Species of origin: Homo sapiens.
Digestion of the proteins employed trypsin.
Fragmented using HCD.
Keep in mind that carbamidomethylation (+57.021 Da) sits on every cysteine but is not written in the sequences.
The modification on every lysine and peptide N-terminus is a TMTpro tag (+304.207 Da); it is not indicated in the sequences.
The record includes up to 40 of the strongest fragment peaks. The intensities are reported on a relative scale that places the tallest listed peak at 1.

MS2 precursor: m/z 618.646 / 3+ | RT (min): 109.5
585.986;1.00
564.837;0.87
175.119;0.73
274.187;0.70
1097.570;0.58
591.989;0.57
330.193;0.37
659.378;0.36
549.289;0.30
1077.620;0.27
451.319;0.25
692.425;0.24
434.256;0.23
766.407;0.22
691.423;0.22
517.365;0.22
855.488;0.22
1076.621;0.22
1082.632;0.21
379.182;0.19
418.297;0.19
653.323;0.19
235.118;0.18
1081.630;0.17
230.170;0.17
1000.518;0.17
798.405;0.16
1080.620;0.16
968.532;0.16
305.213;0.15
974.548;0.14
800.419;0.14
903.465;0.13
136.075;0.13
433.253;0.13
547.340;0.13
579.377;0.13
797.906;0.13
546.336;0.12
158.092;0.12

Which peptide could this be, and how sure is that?
DRT(ph)PPHLLYSDR [secure, 98%]

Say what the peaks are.
- 136.075: Imm-Y
- 158.092: y1-NH3
- 175.119: y1
- 235.118: int(PH)
- 305.213: cleaved tag
- 330.193: b3-H3PO4^2
- 379.182: b3^2
- 549.289: y9^2
- 585.986: prec-H3PO4^3
- 653.323: y5
- 659.378: b3-H3PO4
- 766.407: y6
- 903.465: y7
- 1000.518: y8
- 1097.570: y9